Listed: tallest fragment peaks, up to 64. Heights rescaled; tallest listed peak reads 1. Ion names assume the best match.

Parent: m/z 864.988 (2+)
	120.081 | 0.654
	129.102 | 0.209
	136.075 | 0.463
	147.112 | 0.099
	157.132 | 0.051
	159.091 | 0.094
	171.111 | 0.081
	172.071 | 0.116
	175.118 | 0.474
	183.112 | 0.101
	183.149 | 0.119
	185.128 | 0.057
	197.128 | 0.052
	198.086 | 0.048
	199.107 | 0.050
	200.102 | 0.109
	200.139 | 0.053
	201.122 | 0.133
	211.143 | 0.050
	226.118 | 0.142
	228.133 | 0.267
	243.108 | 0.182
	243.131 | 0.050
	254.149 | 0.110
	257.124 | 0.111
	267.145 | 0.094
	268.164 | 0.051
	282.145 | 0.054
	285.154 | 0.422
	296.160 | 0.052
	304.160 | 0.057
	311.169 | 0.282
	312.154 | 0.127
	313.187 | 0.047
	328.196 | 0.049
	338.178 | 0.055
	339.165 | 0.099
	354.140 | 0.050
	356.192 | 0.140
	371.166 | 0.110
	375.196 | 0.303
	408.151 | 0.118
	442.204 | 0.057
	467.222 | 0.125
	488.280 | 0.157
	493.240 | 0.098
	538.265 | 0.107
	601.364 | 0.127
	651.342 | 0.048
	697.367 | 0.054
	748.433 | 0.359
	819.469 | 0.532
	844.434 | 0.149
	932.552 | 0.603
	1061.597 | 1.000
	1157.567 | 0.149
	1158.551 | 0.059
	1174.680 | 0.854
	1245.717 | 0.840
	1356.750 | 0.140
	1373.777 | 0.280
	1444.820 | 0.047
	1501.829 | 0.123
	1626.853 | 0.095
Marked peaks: y1 = 175.118, y2 = 304.160, y3 = 375.196, y4 = 488.280, y5 = 601.364, y6 = 748.433, y7 = 819.469, y8 = 932.552, y9 = 1061.597, y10 = 1174.680, y11 = 1245.717, y12 = 1373.777, y13 = 1444.820, y14 = 1501.829, b2 = 228.133, b3 = 285.154, b4 = 356.192, y12-NH3 = 1356.750, b3-H2O = 267.145, b4-H2O = 338.178, b4-NH3 = 339.165, b5-NH3 = 467.222, b6-NH3 = 538.265, b7-NH3 = 651.342, a2 = 200.139, a4 = 328.196, AL-CO internal = 157.132, NG internal = 172.071, AL internal = 185.128, AQ internal = 200.102, NGA internal = 243.108, LE internal = 243.131, GAQ internal = 257.124, QAL internal = 313.187, NGAQ internal = 371.166, imm F = 120.081
Putative peptide: LNGAQALELAFLIAER
Certainty: secure, 98%
Calculated mass: 1727.9570 Da
Explained intensity: 74%
Cleavages seen: 14 of 15
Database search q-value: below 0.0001
Neutral mass: 1727.961 Da
Order not fixed by the main ion series: L1-N2

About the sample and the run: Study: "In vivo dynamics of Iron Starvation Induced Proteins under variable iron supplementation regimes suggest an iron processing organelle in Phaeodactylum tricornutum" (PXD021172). The sample was obtained from Phaeodactylum tricornutum. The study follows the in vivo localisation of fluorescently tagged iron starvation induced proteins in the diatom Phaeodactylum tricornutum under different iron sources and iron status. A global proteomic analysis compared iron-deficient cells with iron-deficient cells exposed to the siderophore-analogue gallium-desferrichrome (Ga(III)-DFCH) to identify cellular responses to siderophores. Experimental condition: material: cells. The protein sample was treated with trypsin for digestion. Acquisition was done on Q Exactive Plus.